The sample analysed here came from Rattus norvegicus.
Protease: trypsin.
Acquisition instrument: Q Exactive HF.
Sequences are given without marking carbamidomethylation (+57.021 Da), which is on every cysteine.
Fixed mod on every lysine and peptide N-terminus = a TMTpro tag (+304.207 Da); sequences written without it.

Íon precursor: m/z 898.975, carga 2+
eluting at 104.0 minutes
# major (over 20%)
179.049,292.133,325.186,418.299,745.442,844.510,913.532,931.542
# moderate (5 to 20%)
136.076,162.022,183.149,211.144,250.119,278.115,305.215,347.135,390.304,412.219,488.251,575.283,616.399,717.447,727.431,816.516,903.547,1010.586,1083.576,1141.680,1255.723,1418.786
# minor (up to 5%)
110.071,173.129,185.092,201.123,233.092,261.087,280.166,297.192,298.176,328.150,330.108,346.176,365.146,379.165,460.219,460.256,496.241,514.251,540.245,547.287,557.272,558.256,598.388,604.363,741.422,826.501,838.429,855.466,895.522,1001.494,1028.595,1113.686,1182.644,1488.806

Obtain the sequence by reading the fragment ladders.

Precursor neutral mass is 1795.935 Da (m/z 898.975, charge state 2+).

Reading from the C-terminal end, the y series starts at water plus a proton (19.018):
y1 179.049: +160.031 = C(+57.02)
y2 292.133: +113.084 = L/I
y3 379.165: +87.032 = S
End of the y ladder to MH+: 1417.78 = a gap, not read here

b ladder (N-terminus first), start = proton (1.007):
b1 418.299: +417.292 = L/I with the terminal +304.21
b3 616.399: +198.100 = a gap (could be P + T, in either order)
b4 745.442: +129.043 = E
b5 844.510: +99.068 = V
b6 931.542: +87.032 = S
b7 1028.595: +97.053 = P
b8 1141.680: +113.085 = L/I
b9 1255.723: +114.043 = N
b10 1418.786: +163.063 = Y
Last b ion to whole peptide (MH+, less water): 360.15 = a gap, not read here

The steps fix L{198.100}EVSPLNYSLC, where a mass stands for residues that they leave open. Each L may be isoleucine.

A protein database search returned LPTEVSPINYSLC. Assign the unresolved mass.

PT accounts for the 198.100 gap (calc. 198.100).
The whole peptide comes to 1795.935 Da, against 1795.935 measured.

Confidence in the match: 99%
Assignments: 136.076 (imm Y); 173.129 (int. SL-CO); 179.049 (y1+); 183.149 (int. PI-CO); 185.092 (int. SP); 201.123 (int. SL); 211.144 (int. PI); 250.119 (int. NY-CO); 278.115 (int. NY); 280.166 (int. SPI-H2O); 292.133 (y2+); 298.176 (int. SPI); 305.215 (intact tag); 325.186 (int. PIN); 328.150 (int. PTE); 347.135 (int. NYS-H2O); 365.146 (int. NYS); 379.165 (y3+); 390.304 (a1+); 412.219 (int. SPIN); 418.299 (b1+); 488.251 (int. PINY); 514.251 (int. PTEVS); 575.283 (int. PINYS); 598.388 (b3-H2O+); 616.399 (b3+); 717.447 (a4+); 727.431 (b4-H2O+); 745.442 (b4+); 816.516 (a5+); 826.501 (b5-H2O+); 844.510 (b5+); 903.547 (a6+); 913.532 (b6-H2O+); 931.542 (b6+); 1010.586 (b7-H2O+); 1028.595 (b7+); 1113.686 (a8+); 1141.680 (b8+); 1255.723 (b9+); 1418.786 (b10+)